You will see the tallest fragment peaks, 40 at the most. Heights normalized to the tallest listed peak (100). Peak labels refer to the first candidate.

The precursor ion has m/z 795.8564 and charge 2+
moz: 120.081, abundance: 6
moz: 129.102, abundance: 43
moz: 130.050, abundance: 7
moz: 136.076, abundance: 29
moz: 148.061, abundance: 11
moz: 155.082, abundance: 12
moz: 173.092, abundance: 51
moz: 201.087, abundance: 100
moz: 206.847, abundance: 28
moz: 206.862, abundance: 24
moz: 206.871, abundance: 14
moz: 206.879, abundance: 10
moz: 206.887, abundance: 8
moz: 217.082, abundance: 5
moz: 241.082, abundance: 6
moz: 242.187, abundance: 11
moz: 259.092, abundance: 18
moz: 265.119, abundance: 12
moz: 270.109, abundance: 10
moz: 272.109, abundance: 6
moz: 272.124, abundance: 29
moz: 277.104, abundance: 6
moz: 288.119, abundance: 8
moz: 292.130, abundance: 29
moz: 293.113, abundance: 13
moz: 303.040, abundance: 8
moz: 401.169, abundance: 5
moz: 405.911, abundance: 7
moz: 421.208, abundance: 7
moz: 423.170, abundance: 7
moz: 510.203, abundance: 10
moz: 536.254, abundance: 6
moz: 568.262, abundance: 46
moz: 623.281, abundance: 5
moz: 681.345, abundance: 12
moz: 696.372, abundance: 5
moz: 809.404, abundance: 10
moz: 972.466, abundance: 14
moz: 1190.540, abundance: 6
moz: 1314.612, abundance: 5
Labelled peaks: 148.061 y1 +E, 277.104 y2 +E, 568.262 y4 +KY, 681.345 y5 +I, 809.404 y6 +Q, 972.466 y7 +Y, 1190.540 y9 +SM, 201.087 b2 +AE, 272.124 b3 +A, 401.169 b4 +E, 1314.612 b11, 130.050 y1-H2O, 259.092 y2-H2O, 173.092 a2, 217.082 internal ES, 242.187 internal IK, 265.119 internal YE-CO, 270.109 internal AES-H2O, 288.119 internal AES, 292.130 internal YQ, 293.113 internal YE, 421.208 internal KYE, 423.170 internal MYQ, 510.203 internal SMYQ, 536.254 internal MYQI, 136.076 imm Y
Potential peptides:
* AEAESMYQIKYEE (very high)
Modifications: none; Calculated monoisotopic mass: 1589.6919 Da; Mass error: +4.0 ppm; Backbone bonds with an ion: 9 of 12; Protein: Keratin, type II cytoskeletal 8 (KRT8, P05787); Residues: 276-288; Protein's organism: Homo sapiens; Measured neutral mass: 1589.698 Da; Residues whose order the peaks leave open: A1-E2, S5-M6, K10-Y11

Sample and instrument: Sample: Homo sapiens. Sample conditions: material: organoid conditioned medium; treatment: forskolin; dose: 10 µM; time: 24 h secretion after 5 days differentiation; extract: 10 kDa filtrate, endogenous peptides. Proteins were subjected to digestion with trypsin. Instrument and fragmentation method: Q Exactive HF, HCD.